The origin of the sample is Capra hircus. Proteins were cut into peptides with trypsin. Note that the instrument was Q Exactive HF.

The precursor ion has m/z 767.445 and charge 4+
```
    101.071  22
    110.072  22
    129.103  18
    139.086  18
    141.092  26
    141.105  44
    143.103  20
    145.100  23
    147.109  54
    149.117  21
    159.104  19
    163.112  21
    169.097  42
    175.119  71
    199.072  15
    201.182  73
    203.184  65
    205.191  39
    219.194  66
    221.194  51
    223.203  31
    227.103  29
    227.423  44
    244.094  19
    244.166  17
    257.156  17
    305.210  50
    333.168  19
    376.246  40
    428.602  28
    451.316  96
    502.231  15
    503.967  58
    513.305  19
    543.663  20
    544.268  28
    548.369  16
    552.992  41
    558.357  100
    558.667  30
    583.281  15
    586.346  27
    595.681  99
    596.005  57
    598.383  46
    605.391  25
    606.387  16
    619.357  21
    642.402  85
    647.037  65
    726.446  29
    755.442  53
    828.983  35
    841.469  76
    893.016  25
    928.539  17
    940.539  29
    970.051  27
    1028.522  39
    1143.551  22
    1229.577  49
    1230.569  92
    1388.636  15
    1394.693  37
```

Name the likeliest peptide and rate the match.
[iTRAQ8plex]-AHLGK[iTRAQ8plex]PAPEFQATAVVDGAFK[iTRAQ8plex]
Probability: 99%

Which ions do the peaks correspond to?
101.071 [imm. Q]; 110.072 [imm. H]; 244.094 [internal DGA]; 257.156 [b_2++]; 305.210 [whole tag]; 376.246 [b_1+]; 428.602 [b_7+++]; 451.316 [y_1+]; 502.231 [internal PEFQ]; 503.967 [b_9+++]; 513.305 [b_2+]; 552.992 [b_10+++]; 558.357 [b_5++]; 595.681 [b_11+++]; 598.383 [y_2+]; 619.357 [b_12+++]; 642.402 [b_7++]; 726.446 [y_4+]; 755.442 [b_9++]; 828.983 [b_10++]; 841.469 [y_5+]; 893.016 [b_11++]; 928.539 [b_12++]; 940.539 [y_6+]; 970.051 [b_13-H2O++]

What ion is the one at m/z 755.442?
Ion b_9++ is the peak at m/z 755.442: the first 9 residues (AHLGKPAPE), charge 2+.